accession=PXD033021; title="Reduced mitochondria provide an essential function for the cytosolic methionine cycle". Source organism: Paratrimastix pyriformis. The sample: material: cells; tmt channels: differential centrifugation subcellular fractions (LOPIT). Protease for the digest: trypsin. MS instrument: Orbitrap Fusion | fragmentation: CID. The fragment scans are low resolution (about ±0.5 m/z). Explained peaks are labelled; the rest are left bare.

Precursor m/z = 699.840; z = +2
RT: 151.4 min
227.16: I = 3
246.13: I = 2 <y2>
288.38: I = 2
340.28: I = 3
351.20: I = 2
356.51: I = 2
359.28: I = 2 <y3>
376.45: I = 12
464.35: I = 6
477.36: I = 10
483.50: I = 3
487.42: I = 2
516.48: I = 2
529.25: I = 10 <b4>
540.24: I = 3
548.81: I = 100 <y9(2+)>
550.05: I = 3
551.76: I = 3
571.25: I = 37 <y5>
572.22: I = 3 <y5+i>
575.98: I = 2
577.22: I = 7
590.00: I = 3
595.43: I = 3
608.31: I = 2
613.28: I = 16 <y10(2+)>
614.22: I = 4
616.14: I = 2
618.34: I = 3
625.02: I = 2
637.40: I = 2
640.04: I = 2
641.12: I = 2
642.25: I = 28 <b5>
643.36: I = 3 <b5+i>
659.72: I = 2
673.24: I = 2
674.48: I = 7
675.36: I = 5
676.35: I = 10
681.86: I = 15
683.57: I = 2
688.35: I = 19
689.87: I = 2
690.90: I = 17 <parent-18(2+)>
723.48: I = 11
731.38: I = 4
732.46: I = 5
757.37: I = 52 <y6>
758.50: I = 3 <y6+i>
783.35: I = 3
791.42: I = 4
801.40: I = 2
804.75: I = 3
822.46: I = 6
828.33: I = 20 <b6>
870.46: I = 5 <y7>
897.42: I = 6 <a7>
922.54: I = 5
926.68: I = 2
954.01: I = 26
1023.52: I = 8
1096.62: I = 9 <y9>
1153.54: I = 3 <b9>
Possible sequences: {"(ac)-MEPEIWPDIAR": 0.99}
Modifications: acetylation on the N-terminus
Monoisotopic mass: 1397.6649 Da
Share of listed intensity explained: 57%
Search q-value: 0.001
Observed mass: 1397.665 Da